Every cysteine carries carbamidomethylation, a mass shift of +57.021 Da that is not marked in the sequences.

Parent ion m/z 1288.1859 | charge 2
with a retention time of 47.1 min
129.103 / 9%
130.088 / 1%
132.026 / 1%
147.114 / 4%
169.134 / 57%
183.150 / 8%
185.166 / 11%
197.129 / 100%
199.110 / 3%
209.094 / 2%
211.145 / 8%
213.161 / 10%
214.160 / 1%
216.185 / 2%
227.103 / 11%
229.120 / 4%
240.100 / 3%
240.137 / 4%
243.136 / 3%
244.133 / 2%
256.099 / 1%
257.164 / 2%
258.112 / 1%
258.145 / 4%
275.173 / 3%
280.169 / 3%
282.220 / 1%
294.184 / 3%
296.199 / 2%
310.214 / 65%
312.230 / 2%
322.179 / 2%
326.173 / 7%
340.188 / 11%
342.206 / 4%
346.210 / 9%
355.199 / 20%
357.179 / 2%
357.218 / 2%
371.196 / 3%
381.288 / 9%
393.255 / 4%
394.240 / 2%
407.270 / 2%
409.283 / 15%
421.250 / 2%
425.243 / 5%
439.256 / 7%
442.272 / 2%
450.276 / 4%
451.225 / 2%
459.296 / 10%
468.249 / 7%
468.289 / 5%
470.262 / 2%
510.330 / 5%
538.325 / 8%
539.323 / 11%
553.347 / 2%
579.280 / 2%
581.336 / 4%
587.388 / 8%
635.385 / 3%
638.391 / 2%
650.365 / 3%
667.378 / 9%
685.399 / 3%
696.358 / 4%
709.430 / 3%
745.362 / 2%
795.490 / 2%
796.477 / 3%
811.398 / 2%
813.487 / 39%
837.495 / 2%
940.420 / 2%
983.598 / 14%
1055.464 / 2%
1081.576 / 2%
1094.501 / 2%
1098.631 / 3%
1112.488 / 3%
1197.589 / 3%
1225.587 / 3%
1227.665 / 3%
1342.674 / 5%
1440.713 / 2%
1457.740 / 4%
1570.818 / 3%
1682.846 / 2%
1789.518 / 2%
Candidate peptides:
1) PVIVEPLEQLDDEDGLPEKLAQK [99%]
Elemental formula: C114H187N27O40; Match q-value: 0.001
Fragment matches: y1 (147.114); y2 (275.173); y3 (346.210); y4 (459.296); y5 (587.388); y7 (813.487); y9 (983.598); y10 (1098.631); y11 (1227.665); y12 (1342.674); y13 (1457.740); y14 (1570.818); b2 (197.129); b3 (310.214); b4 (409.283); b5 (538.325); b6 (635.385); y1-H2O (129.103); y1-NH3 (130.088); y2-H2O (257.164); y2-NH3 (258.145); y4-NH3 (442.272); y13-NH3 (1440.713); a2 (169.134); a3 (282.220); a4 (381.288); a5 (510.330); internal PL-CO (183.150); internal VI-CO (185.166); internal EP-CO (199.110); internal EP-H2O (209.094); internal PL (211.145); internal VI (213.161); internal EP (227.103); internal VE (229.120); internal EQ-H2O (240.100); internal LE (243.136); internal EQ (258.112); internal VIV (312.230); internal EPL-H2O (322.179); internal VEP (326.173); internal EPL (340.188); internal IVE (342.206); internal PEK (355.199); internal QLD (357.179); internal LEQ (371.196); internal IVEP (439.256); internal PLEQ (468.249); internal PEKLA (539.323); internal PLEQL (581.336); internal PEKLAQ (667.378); internal PLEQLD (696.358)

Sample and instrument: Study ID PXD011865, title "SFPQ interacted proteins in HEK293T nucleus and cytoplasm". The sample is from Homo sapiens. The sample: strain: HEK293T; material: nuclear fraction; extract: anti-SFPQ immunoprecipitation. For digestion, trypsin was used. How were the spectra acquired? On LTQ Orbitrap Elite, using HCD.